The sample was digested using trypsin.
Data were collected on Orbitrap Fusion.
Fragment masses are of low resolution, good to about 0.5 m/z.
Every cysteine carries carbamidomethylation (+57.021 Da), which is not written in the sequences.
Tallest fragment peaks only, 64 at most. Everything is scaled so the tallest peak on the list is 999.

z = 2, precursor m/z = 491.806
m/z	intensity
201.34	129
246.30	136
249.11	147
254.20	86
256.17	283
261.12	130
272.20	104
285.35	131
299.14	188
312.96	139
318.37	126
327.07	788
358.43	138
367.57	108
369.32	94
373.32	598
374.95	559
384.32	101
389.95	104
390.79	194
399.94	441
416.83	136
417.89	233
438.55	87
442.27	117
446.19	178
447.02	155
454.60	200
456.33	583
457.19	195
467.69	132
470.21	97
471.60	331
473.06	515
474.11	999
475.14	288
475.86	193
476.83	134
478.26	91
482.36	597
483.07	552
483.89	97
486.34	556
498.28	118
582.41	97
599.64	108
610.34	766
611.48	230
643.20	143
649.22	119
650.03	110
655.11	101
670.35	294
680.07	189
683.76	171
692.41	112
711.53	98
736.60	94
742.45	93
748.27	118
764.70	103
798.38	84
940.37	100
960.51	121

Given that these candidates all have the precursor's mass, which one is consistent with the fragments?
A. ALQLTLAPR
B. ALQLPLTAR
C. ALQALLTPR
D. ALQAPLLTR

ALQALLTPR, option C. The matched b and y ions number 7 for A, 6 for B, 12 for C and 7 for D.

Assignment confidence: very strong
What each peak is: [(610.34, "b6+"), (373.32, "y3+"), (482.36, "prec-H2O++"), (456.33, "y8++"), (486.34, "y4+"), (399.94, "y7++"), (670.35, "y6+"), (611.48, "b6+ isotope"), (272.20, "y2+"), (384.32, "b4+"), (711.53, "b7+"), (254.20, "y2-H2O+"), (798.38, "y7+")]